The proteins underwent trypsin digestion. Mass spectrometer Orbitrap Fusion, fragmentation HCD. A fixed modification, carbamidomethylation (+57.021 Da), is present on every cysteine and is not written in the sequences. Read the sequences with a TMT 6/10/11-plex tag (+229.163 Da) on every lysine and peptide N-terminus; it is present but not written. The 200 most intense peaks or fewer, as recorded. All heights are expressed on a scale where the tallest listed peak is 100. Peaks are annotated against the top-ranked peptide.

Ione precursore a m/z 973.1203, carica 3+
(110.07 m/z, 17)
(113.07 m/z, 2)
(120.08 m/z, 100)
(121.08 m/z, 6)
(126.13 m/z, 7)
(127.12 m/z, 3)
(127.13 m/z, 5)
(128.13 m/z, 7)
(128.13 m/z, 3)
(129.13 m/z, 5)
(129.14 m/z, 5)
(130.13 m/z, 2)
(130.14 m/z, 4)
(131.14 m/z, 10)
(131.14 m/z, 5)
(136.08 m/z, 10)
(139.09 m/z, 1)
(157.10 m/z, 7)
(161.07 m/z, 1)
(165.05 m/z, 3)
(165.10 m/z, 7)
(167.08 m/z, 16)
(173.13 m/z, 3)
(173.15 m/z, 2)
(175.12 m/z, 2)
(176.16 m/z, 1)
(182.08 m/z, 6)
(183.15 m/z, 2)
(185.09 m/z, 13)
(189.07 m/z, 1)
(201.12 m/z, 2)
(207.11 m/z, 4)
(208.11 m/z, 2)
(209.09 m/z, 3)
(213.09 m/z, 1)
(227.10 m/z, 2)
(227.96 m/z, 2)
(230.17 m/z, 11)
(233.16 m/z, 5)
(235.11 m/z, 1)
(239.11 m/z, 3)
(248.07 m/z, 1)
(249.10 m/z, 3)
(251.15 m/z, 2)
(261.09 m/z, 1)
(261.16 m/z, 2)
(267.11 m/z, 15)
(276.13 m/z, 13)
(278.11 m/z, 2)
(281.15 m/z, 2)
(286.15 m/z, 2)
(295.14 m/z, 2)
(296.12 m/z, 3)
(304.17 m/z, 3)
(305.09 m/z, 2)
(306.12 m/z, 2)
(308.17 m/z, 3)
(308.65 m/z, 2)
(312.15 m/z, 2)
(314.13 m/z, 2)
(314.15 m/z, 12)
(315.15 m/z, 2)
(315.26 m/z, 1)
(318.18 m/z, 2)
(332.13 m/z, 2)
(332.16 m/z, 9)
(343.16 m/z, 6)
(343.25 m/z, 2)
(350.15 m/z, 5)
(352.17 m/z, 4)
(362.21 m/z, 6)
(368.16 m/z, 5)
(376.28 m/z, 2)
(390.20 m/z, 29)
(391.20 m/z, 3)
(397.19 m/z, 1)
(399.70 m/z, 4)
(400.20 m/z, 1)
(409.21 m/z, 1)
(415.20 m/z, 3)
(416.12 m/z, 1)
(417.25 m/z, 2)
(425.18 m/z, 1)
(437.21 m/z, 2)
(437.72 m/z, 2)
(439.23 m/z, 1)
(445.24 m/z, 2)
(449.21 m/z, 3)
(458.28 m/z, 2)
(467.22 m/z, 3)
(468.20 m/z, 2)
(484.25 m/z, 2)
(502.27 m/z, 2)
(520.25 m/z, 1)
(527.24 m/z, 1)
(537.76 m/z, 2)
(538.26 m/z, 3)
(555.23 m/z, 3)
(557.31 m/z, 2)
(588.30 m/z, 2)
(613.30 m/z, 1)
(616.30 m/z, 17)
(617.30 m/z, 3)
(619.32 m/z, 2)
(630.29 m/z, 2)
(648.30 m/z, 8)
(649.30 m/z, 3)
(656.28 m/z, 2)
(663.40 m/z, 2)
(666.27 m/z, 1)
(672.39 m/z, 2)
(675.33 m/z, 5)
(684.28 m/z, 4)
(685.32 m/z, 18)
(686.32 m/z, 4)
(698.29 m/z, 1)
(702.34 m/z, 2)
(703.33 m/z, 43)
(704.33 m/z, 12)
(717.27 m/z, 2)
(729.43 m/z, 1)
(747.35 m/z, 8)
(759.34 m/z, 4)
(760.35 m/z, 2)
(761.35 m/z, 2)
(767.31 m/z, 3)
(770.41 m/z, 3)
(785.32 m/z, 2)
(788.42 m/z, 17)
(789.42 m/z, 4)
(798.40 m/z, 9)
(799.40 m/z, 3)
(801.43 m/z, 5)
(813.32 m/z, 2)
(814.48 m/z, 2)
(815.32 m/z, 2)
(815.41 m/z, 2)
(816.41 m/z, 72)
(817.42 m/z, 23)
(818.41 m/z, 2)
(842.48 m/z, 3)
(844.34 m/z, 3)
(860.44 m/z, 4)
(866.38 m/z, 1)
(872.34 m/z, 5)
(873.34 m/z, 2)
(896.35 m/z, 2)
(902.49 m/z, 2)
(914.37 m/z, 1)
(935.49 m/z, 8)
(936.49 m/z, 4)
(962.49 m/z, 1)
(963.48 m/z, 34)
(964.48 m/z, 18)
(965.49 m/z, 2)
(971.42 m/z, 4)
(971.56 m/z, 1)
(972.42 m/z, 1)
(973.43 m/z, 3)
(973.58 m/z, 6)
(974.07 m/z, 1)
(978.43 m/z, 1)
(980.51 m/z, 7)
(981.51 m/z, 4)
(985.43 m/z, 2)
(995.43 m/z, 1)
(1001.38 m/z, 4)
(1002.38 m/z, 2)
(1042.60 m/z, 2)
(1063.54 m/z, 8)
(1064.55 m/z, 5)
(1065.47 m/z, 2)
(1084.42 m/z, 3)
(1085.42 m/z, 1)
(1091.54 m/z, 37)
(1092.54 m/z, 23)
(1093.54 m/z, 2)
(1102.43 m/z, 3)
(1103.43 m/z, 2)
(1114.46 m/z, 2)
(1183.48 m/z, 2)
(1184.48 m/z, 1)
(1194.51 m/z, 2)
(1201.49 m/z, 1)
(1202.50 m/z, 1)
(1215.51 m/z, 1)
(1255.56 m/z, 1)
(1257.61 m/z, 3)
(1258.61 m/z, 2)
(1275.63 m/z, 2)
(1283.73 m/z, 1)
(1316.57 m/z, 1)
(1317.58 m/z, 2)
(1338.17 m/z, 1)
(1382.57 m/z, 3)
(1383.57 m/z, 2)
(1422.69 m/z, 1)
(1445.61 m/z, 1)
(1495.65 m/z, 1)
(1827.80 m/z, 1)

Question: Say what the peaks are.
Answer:
- 182.08: y1
- 281.15: y2
- 648.30: y5
- 978.43: y8
- 1065.47: y9
- 1194.51: y10
- 1382.57: y12
- 1495.65: y13
- 390.20: b1
- 616.30: b3
- 703.33: b4
- 816.41: b5
- 963.48: b6
- 1091.54: b7
- 1275.63: b9
- 1422.69: b10
- 630.29: y5-H2O
- 1255.56: y22-H2O(2+)
- 685.32: b4-H2O
- 798.40: b5-H2O
- 1257.61: b9-H2O
- 362.21: a1
- 588.30: a3
- 675.33: a4
- 788.42: a5
- 935.49: a6
- 1063.54: a7
- 157.10: PS-CO internal
- 161.07: GM-CO internal
- 167.08: PS-H2O internal
- 173.13: SL-CO internal
- 185.09: PS internal
- 189.07: GM internal
- 201.12: SL internal
- 207.11: SF-CO internal
- 209.09: PE-H2O internal
- 227.10: PE internal
- 233.16: LF-CO internal
- 235.11: SF internal
- 239.11: HE-CO internal
- 248.07: SC internal
- 249.10: HE-H2O internal
- 251.15: IH internal
- 261.09: ME internal
- 261.16: LF internal
- 267.11: HE internal
- 276.13: FQ internal
- 296.12: PES-H2O internal
- 305.09: SCG internal
- 308.17: GIH internal
- 314.13: PES internal
- 314.15: PSF-H2O internal
- 318.18: FLG internal
- 332.16: PSF internal
- 350.15: HET-H2O internal
- 368.16: HET internal
- 437.21: GIHE internal
- 445.24: PSFL internal
- 467.22: HETV internal
- 468.20: CGIH internal
- 502.27: PSFLG internal
- 702.34: PESLFQ internal
- 110.07: H immonium
- 120.08: F immonium
- 136.08: Y immonium
- 230.17: cleaved tag
- 126.13: reporter
- 127.12: reporter
- 127.13: reporter
- 128.13: reporter
- 128.13: reporter
- 129.13: reporter
- 129.14: reporter
- 130.13: reporter
- 130.14: reporter
- 131.14: reporter
- 131.14: reporter
- 121.08: F immonium iso1
- 315.15: PSF-H2O internal iso1
- 391.20: b1 iso1
- 617.30: b3 iso1
- 649.30: y5 iso1
- 686.32: b4-H2O iso1
- 704.33: b4 iso1
- 789.42: a5 iso1
- 799.40: b5-H2O iso1
- 817.42: b5 iso1
- 818.41: b5 iso2
- 936.49: a6 iso1
- 964.48: b6 iso1
- 965.49: b6 iso2
- 1064.55: a7 iso1
- 1092.54: b7 iso1
- 1093.54: b7 iso2
- 1258.61: b9-H2O iso1
- 1383.57: y12 iso1

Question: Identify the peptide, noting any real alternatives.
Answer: {"CPESLFQPSFLGMESCGIHETVY": "99%"}

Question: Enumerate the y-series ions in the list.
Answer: y1, y2, y5, y8, y9, y10, y12 and y13.

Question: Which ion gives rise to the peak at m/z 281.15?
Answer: That's y2 at m/z 281.15, in other words the last 2 residues (VY), charge 1+.

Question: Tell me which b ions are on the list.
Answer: b1, b3, b4, b5, b6, b7, b9 and b10.

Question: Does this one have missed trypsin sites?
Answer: The peptide contains none.